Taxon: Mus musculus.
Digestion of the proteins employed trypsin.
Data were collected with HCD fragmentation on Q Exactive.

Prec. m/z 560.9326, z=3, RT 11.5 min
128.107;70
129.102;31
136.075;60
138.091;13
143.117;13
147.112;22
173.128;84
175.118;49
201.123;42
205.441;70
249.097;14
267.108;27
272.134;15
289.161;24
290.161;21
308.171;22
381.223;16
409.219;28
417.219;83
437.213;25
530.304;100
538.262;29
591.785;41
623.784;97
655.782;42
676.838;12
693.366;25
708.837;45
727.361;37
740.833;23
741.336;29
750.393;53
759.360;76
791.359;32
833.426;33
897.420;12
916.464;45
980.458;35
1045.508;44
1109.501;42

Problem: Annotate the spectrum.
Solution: 175.12 y1, 289.16 y2, 417.22 y3, 530.30 y4, 693.37 y5, 750.39 y6, 897.42 y7, 655.78 y10^2, 740.83 y12^2, 791.36 y13^2, 201.12 b2, 272.13 y2-NH3, 833.43 y7-CH4SO, 980.46 y8-CH4SO, 1109.50 y9-CH4SO, 708.84 y12-CH4SO^2, 759.36 y13-CH4SO^2, 623.78 b11-H2O^2, 173.13 a2, 249.10 internal-HE-H2O, 267.11 internal-HE, 308.17 internal-GIH, 409.22 internal-TGIH, 437.21 internal-GIHE, 136.08 immonium Y, 741.34 y12^2 iso1

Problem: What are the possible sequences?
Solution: VTGIHEM[Oxidation]M[Oxidation]GYIQNR, 99%

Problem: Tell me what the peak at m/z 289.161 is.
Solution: m/z 289.161 is due to y2, that is, the last 2 residues (NR), charge 1+.

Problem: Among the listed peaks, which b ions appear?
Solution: b2.